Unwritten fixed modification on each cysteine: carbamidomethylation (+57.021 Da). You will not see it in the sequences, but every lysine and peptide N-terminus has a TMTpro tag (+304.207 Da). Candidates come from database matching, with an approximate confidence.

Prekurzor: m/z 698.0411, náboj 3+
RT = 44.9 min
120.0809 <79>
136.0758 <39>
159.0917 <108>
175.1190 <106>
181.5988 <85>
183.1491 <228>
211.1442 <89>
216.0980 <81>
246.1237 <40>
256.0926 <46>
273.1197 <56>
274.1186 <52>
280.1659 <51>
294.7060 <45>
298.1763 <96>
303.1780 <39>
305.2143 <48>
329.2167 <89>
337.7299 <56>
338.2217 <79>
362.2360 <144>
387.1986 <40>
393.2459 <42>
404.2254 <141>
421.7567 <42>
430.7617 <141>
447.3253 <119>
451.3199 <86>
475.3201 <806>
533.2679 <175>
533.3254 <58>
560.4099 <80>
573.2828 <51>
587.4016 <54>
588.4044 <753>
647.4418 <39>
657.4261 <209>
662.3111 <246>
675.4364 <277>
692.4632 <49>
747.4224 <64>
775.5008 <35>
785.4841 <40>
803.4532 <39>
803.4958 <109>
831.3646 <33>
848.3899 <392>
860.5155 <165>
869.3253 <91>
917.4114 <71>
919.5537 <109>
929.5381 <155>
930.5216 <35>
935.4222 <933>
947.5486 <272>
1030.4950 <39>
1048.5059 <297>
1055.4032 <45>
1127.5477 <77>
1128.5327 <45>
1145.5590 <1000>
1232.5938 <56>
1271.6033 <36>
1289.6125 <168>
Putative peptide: GLLSQGSPLSWEETQR, secure
Precursor mass error: +4.5 ppm | Intensity explained: 87% | Bonds covered: 15 of 15 | Observed mass: 2091.101 Da | Residues whose order the peaks leave open: none
Labelled peaks: 175.1190 is y1, 303.1780 is y2, 404.2254 is y3, 533.2679 is y4, 662.3111 is y5, 848.3899 is y6, 935.4222 is y7, 1048.5059 is y8, 1145.5590 is y9, 573.2828 is y9++, 1232.5938 is y10, 1289.6125 is y11, 362.2360 is b1, 475.3201 is b2, 588.4044 is b3, 675.4364 is b4, 803.4958 is b5, 860.5155 is b6, 947.5486 is b7, 387.1986 is y3-NH3, 831.3646 is y6-NH3, 917.4114 is y7-H2O, 1030.4950 is y8-H2O, 1127.5477 is y9-H2O, 1128.5327 is y9-NH3, 1271.6033 is y11-H2O, 657.4261 is b4-H2O, 785.4841 is b5-H2O, 929.5381 is b7-H2O, 930.5216 is b7-NH3, 447.3253 is a2, 560.4099 is a3, 647.4418 is a4, 775.5008 is a5, 919.5537 is a7, 183.1491 is int(PL-CO), 211.1442 is int(PL), 216.0980 is int(SQ), 246.1237 is int(SW-CO), 273.1197 is int(SQG), 274.1186 is int(SW), 280.1659 is int(SPL-H2O), 298.1763 is int(SPL), 159.0917 is Imm-W, 305.2143 is tag ion

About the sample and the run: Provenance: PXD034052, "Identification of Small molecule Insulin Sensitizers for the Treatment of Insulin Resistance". The sample material stems from Mus musculus. For digestion, trypsin was used. Acquired on Orbitrap Eclipse with HCD.